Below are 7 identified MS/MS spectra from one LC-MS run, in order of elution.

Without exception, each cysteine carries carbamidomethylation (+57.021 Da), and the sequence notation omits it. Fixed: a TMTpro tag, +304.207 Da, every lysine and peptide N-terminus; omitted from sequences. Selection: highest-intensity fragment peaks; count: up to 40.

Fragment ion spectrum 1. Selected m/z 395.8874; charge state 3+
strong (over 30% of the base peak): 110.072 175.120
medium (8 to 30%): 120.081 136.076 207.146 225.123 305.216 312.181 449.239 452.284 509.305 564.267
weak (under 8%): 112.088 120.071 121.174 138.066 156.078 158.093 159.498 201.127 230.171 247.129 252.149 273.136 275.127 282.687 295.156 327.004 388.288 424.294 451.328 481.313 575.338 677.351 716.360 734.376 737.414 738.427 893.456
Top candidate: FGLDHHR
How sure: 0.99
Assignments: 110.072: H immonium | 112.088: R-17 immonium | 120.081: F immonium | 158.093: y(1)-17 | 175.120: y(1) | 225.123: y(3)^2 | 275.127: int. HH | 295.156: y(2)-17 | 305.216: intact tag | 312.181: y(2) | 424.294: a(1) | 449.239: y(3) | 452.284: b(1) | 481.313: a(2) | 509.305: b(2) | 564.267: y(4) | 677.351: y(5) | 716.360: y(6)-18 | 734.376: y(6) | 737.414: b(4)

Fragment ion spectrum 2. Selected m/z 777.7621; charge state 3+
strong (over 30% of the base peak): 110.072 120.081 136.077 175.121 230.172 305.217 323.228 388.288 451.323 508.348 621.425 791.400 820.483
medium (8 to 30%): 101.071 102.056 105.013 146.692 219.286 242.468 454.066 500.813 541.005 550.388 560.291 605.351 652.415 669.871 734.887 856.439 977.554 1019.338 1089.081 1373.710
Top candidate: RICFLSQEENELGK
How sure: 0.90
Assignments: 101.071: Q immonium | 102.056: E immonium | 120.081: F immonium | 305.217: intact tag | 451.323: y(1) | 508.348: y(2) | 605.351: b(7)^2 | 621.425: y(3) | 669.871: b(8)^2 | 791.400: b(10)^2 | 977.554: b(5)-17

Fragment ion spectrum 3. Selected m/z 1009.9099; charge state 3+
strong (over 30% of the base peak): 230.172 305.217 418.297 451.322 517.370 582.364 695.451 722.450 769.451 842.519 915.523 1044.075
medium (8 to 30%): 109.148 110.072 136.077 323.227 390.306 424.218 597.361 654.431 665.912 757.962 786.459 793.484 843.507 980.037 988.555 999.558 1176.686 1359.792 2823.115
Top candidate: LVHDKELAAEDEQVFLMK
How sure: 0.99
Assignments: 110.072: H immonium | 305.217: intact tag | 390.306: a(1) | 418.297: b(1) | 451.322: y(1) | 517.370: b(2) | 582.364: y(2) | 654.431: b(3) | 665.912: b(6)^2 | 695.451: y(3) | 722.450: b(7)^2 | 757.962: b(8)^2 | 769.451: b(4) | 793.484: b(9)^2 | 842.519: y(4) | 915.523: b(11)^2 | 980.037: b(12)^2 | 1044.075: b(13)^2

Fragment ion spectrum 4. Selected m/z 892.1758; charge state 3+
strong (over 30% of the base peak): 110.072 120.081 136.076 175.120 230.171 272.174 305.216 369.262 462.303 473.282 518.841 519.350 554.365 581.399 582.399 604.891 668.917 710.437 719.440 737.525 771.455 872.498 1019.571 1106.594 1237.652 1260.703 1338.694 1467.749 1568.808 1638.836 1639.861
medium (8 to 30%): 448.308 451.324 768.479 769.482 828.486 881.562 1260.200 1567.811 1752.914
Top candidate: KWLATQTMSFTGQLGAGIR
How sure: 0.99
Assignments: 120.081: F immonium | 175.120: y(1) | 305.216: intact tag | 369.262: b(1)^2 | 462.303: b(2)^2 | 473.282: y(5) | 518.841: b(3)^2 | 554.365: b(4)^2 | 604.891: b(5)^2 | 668.917: b(6)^2 | 710.437: b(7)-18^2 | 719.440: b(7)^2 | 737.525: b(1) | 771.455: y(8) | 828.486: b(9)^2 | 872.498: y(9) | 1019.571: y(10) | 1106.594: y(11) | 1237.652: y(12) | 1338.694: y(13) | 1567.811: y(15) | 1568.808: y(15) M+1 | 1638.836: y(16)

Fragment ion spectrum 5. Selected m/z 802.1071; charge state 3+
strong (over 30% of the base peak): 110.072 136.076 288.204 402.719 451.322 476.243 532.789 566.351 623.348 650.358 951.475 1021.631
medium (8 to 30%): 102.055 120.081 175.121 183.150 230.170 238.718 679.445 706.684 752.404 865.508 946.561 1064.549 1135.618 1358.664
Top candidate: DMVTAEIAYAAVGEIDK
How sure: 0.90
Assignments: 102.055: E immonium | 136.076: Y immonium | 451.322: y(1) | 566.351: y(2) | 650.358: b(3) | 679.445: y(3) | 865.508: y(5) | 946.561: y(6)-18 | 951.475: b(6) | 1064.549: b(7) | 1135.618: b(8)

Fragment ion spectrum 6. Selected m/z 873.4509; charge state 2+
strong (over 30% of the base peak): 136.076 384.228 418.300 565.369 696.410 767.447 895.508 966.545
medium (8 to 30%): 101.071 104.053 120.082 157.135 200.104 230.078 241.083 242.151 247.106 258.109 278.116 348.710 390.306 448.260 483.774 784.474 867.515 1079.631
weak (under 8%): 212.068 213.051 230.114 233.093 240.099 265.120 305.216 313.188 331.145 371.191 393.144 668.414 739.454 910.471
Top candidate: LFMAQALQEYNN
How sure: 0.99
Assignments: 101.071: Q immonium | 104.053: M immonium | 120.082: F immonium | 136.076: Y immonium | 200.104: int. AQ | 230.078: y(2)-17 | 230.114: int. QE-28 | 240.099: int. QE-18 | 242.151: int. LQ | 247.106: y(2) | 258.109: int. QE | 278.116: int. YN | 305.216: intact tag | 313.188: int. QAL | 331.145: int. MAQ | 371.191: int. LQE | 384.228: int. AQAL | 390.306: a(1) | 393.144: y(3)-17 | 418.300: b(1) | 565.369: b(2) | 668.414: a(3) | 696.410: b(3) | 739.454: a(4) | 767.447: b(4) | 867.515: a(5) | 895.508: b(5) | 966.545: b(6) | 1079.631: b(7)

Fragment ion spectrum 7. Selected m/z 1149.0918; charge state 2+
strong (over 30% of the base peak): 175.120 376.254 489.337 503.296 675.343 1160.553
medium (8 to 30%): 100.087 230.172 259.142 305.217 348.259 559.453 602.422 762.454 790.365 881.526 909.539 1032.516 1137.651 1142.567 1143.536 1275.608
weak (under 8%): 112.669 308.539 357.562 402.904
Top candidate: ALLCFLDQLEDGDVQTR
How sure: 0.99
Assignments: 175.120: y(1) | 259.142: y(2)-17 | 305.217: intact tag | 348.259: a(1) | 376.254: b(1) | 489.337: b(2) | 503.296: y(4) | 602.422: b(3) | 675.343: y(6) | 762.454: b(4) | 790.365: y(7) | 1137.651: b(7) | 1143.536: y(10)-17 | 1160.553: y(10)

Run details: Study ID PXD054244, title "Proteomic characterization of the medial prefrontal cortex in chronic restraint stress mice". The material is from Mus musculus. Sample conditions: material: medial prefrontal cortex. Digestion enzyme: trypsin. What were the spectra measured on? Orbitrap Fusion Lumos.